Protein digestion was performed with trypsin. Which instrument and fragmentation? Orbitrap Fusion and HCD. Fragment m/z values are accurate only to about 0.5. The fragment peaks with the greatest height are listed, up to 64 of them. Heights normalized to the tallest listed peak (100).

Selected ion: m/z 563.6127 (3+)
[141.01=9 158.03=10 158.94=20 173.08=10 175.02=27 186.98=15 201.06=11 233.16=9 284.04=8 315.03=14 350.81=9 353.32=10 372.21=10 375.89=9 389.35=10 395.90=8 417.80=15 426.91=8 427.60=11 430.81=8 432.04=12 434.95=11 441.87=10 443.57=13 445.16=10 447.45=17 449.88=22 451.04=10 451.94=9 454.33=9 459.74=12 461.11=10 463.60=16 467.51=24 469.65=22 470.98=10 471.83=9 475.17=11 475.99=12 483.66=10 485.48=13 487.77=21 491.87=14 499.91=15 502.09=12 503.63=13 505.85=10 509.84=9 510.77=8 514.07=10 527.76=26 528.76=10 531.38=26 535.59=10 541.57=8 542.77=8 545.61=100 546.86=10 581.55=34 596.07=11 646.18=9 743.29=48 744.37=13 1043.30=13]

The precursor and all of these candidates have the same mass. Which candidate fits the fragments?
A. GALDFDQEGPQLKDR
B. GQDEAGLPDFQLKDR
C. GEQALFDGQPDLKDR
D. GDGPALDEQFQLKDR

Answer C: GEQALFDGQPDLKDR. Count the b and y ions that match: 5 for A, 5 for B, 10 for C and 7 for D.

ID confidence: 99%
Ions assigned:
  158.03 y1-NH3+ or b3++
  158.94 a2+
  175.02 y1+
  186.98 b2+
  315.03 b3+
  372.21 b7-H2O++ or y6++
  531.38 y4+
  596.07 y10++
  646.18 y5+ or b6+
  743.29 y6+
  744.37 y6+ isotope
  1043.30 b10+ or y9+